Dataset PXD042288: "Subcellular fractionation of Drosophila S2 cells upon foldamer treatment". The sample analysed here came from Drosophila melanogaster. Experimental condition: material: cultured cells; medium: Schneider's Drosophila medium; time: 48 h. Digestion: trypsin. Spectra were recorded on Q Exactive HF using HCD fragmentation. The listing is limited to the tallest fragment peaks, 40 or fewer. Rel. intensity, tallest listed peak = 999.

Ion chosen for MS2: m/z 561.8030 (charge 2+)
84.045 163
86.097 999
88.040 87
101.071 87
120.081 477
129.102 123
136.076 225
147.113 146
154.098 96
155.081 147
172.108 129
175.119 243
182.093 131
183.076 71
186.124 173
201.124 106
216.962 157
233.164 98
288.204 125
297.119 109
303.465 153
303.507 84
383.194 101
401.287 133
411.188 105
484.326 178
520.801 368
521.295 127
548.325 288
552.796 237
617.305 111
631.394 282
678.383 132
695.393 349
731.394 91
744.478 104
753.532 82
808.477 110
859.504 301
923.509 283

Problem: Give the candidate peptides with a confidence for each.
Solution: QADLFM[Oxidation]LIR
Match confidence: almost certain

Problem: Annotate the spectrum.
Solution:
mz,ion
84.045,immonium Q-NH3
86.097,immonium L/I
88.040,immonium D
101.071,a1
120.081,immonium F
172.108,a2
175.119,y1
182.093,b2-H2O
183.076,b2-NH3
288.204,y2
297.119,b3-H2O
401.287,y3
411.188,b4-NH3
484.326,y4-CH4SO
548.325,y4
552.796,prec-H2O^2
631.394,y5-CH4SO
695.393,y5
744.478,y6-CH4SO
808.477,y6
859.504,y7-CH4SO
923.509,y7

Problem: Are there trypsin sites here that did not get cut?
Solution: No, none.

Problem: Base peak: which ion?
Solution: m/z 86.097 is due to immonium L/I, that is, the immonium ion of leucine or isoleucine.

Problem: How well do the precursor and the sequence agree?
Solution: The theoretical value, m/z 561.8024, yields a relative error of +1.0 ppm.

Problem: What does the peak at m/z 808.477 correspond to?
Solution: Ion y6 is the peak at m/z 808.477: the last 6 residues (LFMLIR), charge 1+.